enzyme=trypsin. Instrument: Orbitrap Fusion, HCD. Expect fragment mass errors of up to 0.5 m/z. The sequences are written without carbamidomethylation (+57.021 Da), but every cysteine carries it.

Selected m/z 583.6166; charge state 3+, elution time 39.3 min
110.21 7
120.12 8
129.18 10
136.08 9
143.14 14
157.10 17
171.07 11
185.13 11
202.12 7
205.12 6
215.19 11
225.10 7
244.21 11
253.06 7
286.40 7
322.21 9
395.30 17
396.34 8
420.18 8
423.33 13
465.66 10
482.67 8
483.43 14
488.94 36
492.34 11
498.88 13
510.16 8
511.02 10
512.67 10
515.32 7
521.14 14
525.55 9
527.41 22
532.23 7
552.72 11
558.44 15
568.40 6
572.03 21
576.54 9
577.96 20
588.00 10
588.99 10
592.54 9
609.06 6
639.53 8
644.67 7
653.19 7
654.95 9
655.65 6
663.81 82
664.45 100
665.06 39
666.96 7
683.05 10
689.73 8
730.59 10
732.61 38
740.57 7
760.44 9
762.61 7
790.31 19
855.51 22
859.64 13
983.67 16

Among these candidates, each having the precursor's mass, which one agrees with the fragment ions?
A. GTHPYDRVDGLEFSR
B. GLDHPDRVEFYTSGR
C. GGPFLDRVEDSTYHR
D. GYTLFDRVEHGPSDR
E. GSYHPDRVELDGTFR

Result: B, GLDHPDRVEFYTSGR.

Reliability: confident
Ions assigned:
y4	420.18
y6	730.59
y7	859.64
y11^2+	663.81
y12^2+	732.61
y12^3+	488.94
y13^2+	790.31
b2	171.07
b3	286.40
b4	423.33
y2-NH3	215.19
a2	143.14
a4	395.30
a5	492.34
precursor-H2O^3+	577.96
imm(H)	110.21
imm(F)	120.12
imm(Y)	136.08